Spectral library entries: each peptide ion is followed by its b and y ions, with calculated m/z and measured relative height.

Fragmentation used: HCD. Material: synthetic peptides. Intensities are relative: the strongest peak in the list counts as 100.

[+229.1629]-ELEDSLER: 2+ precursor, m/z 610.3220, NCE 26
[175.12, 50] <y1>
[359.21, 15] <b1>
[417.25, 1] <y3>
[472.30, 5] <b2>
[504.28, 100] <y4>
[619.30, 12] <y5>
[716.37, 88] <b4>
[748.35, 3] <y6>
[803.40, 14] <b5>
[861.43, 11] <y7>
[916.48, 12] <b6>
[1045.53, 30] <b7>

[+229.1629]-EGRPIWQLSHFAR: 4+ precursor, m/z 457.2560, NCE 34
[175.12, 26] <y1>
[246.16, 19] <y2>
[265.65, 31] <y4²⁺>
[286.67, 17] <b3²⁺>
[309.16, 7] <y5²⁺>
[335.20, 2] <b4²⁺>
[359.21, 8] <b1>
[365.70, 2] <y6²⁺>
[391.74, 25] <b5²⁺>
[393.22, 75] <y3>
[416.23, 3] <b2>
[418.90, 2] <y10³⁺>
[478.60, 4] <b10³⁺>
[484.78, 46] <b6²⁺>
[522.77, 3] <y8²⁺>
[530.28, 47] <y4>
[548.81, 100] <b7²⁺>
[605.35, 28] <b8²⁺>
[617.32, 38] <y5>
[648.87, 40] <b9²⁺>
[717.40, 3] <b10²⁺>
[730.40, 9] <y6>
[858.46, 3] <y7>
[968.55, 2] <b6>
[1044.54, 3] <y8>
[1096.61, 3] <b7>

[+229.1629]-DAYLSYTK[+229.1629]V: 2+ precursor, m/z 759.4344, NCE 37
[345.20, 100] <b1>
[416.23, 72] <b2>
[475.34, 35] <y2>
[576.39, 39] <y3>
[579.30, 98] <b3>
[692.38, 66] <b4>
[700.89, 23] <b8²⁺>
[739.46, 32] <y4>
[779.41, 48] <b5>
[826.49, 63] <y5>
[939.57, 33] <y6>
[942.48, 21] <b6>
[1043.52, 16] <b7>
[1102.63, 21] <y7>
[1173.67, 21] <y8>

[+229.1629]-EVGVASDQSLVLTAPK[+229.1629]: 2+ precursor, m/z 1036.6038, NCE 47
[359.21, 100] <b1>
[376.28, 31] <y1>
[458.28, 35] <b2>
[473.33, 70] <y2>
[515.30, 74] <b3>
[544.37, 8] <y3>
[614.37, 43] <b4>
[645.41, 4] <y4>
[685.41, 26] <b5>
[758.50, 2] <y5>
[772.44, 9] <b6>
[887.47, 22] <b7>
[1015.53, 7] <b8>
[1102.56, 7] <b9>
[1215.64, 2] <b10>

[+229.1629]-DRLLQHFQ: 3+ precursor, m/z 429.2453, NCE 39
[147.08, 93] <y1>
[251.15, 31] <b2²⁺>
[294.14, 16] <y2>
[307.69, 10] <b3²⁺>
[345.20, 13] <b1>
[364.24, 27] <b4²⁺>
[428.27, 100] <b5²⁺>
[431.20, 2] <y3>
[496.80, 32] <b6²⁺>
[501.30, 4] <b2>
[614.38, 2] <b3>
[727.47, 8] <b4>
[855.52, 26] <b5>
[992.58, 1] <b6>

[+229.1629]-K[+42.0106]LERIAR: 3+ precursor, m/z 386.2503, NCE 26
[175.12, 60] <y1>
[180.12, 5] <y3²⁺>
[200.64, 17] <b1²⁺>
[246.16, 39] <y2>
[258.17, 51] <y4²⁺>
[359.24, 66] <y3>
[379.24, 14] <y6²⁺>
[399.76, 44] <b4²⁺>
[400.28, 100] <b1>
[456.30, 17] <b5²⁺>
[491.82, 31] <b6²⁺>
[513.36, 46] <b2>
[642.40, 22] <b3>

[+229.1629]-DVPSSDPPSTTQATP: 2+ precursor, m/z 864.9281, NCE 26
[116.07, 7] <y1>
[217.12, 15] <y2>
[444.27, 14] <b2>
[628.35, 5] <b4>
[715.38, 9] <b5>
[830.41, 100] <b6>
[899.45, 9] <y9>
[927.46, 8] <b7>
[1111.55, 7] <b9>
[1212.59, 8] <b10>
[1313.64, 3] <b11>
[1441.70, 4] <b12>
[1512.74, 4] <b13>